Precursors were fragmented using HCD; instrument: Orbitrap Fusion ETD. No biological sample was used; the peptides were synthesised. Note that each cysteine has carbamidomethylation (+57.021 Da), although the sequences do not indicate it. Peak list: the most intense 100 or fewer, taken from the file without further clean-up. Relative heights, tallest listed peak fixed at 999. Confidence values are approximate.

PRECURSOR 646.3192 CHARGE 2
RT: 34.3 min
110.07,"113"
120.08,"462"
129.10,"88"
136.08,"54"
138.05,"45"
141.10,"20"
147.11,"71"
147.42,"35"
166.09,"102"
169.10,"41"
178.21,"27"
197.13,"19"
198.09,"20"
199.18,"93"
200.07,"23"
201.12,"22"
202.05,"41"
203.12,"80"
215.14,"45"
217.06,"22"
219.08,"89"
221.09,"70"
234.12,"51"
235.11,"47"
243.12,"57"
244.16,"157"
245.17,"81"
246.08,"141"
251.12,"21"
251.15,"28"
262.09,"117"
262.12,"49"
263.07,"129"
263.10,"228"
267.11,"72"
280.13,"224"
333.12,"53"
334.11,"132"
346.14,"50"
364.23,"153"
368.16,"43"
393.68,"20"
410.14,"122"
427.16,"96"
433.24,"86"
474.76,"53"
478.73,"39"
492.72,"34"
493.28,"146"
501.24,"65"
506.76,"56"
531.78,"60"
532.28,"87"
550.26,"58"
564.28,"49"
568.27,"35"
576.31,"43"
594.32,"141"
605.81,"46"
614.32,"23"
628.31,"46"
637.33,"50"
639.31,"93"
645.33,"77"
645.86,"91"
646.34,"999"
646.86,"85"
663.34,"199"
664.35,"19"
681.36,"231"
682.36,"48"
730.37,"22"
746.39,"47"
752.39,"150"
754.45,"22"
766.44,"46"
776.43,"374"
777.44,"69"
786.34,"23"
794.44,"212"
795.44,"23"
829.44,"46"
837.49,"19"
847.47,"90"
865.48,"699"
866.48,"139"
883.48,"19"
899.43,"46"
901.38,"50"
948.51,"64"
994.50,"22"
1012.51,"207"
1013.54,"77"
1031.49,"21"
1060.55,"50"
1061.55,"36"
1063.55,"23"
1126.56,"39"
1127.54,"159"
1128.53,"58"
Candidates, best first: {"IIHETSLAM(ox)NF": "high, 99%"}
Formula: C57H90N14O18S
Theoretical neutral mass: 1290.6278 Da
Error: -3.1 ppm
Backbone bonds with an ion: 8 of 10
Precursor neutral mass: 1290.624 Da
Peptide ends: one end was not made by the enzyme
Fragment ions: 166.09 is y1, 280.13 is y2, 427.16 is y3, 364.23 is b3, 493.28 is b4, 594.32 is b5, 681.36 is b6, 794.44 is b7, 865.48 is b8, 433.24 is b8^2, 1012.51 is b9, 506.76 is b9^2, 1126.56 is b10, 262.12 is y2-18, 263.10 is y2-17, 410.14 is y3-17, 576.31 is b5-18, 663.34 is b6-18, 776.43 is b7-18, 847.47 is b8-18, 948.51 is b9-64, 994.50 is b9-18, 199.18 is a2, 766.44 is a7, 837.49 is a8, 614.32 is parent-64^2, 201.12 is internal SL, 219.08 is internal AM(ox), 251.15 is internal IH, 262.09 is internal M(ox)N, 267.11 is internal HE, 333.12 is internal AM(ox)N, 368.16 is internal HET, 110.07 is immonium H, 120.08 is immonium F, 664.35 is b6-18+i, 682.36 is b6+i, 777.44 is b7-18+i, 795.44 is b7+i, 866.48 is b8+i